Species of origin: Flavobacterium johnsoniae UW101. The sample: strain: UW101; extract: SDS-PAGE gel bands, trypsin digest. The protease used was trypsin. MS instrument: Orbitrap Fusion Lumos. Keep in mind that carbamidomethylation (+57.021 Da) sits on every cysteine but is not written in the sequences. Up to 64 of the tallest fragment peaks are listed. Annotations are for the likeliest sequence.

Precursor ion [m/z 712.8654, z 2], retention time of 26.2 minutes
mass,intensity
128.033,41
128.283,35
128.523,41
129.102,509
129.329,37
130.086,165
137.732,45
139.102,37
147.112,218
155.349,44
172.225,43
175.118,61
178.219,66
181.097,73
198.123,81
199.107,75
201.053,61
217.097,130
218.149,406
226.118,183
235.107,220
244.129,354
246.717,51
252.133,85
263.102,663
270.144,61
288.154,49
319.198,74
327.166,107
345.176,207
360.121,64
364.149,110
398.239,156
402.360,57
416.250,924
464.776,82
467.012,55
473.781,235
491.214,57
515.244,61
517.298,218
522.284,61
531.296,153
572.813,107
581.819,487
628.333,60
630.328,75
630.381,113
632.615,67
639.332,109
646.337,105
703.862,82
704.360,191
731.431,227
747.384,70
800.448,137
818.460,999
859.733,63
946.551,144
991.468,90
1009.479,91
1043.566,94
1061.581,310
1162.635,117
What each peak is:
mz,ion
129.102,y1-H2O
130.086,y1-NH3
147.112,y1
181.097,internal-TP-H2O
199.107,internal-TP
218.149,y2
235.107,a2
244.129,internal-N(deam)K
252.133,internal-PTA-H2O
263.102,b2
270.144,internal-PTA
319.198,y3
327.166,internal-TN(deam)K-H2O
345.176,internal-TN(deam)K
364.149,b3
398.239,y4-H2O
416.250,y4
464.776,y9-H2O 2+
473.781,y9 2+
517.298,y5
522.284,y10-H2O 2+
531.296,y10 2+
572.813,y11-H2O 2+
581.819,y11 2+
630.328,y12-H2O 2+
630.381,y6
639.332,y12 2+
703.862,prec-H2O 2+
731.431,y7
800.448,y8-H2O
818.460,y8
946.551,y9
991.468,b9-H2O
1009.479,b9
1043.566,y10-H2O
1061.581,y10
1162.635,y11
Putative peptide: FDTN(deam)KSTLTPTAK
Confidence: 99%
Mods: deamidation on N4; Formula: C62H101N15O23; Calculated mass: 1423.7195 Da; Precursor error: -2.3 ppm; Cleavages seen: 12 of 12; From protein: OmpA/MotB domain protein (Fjoh_0258, A5FNC8); Residues the ladder does not order: none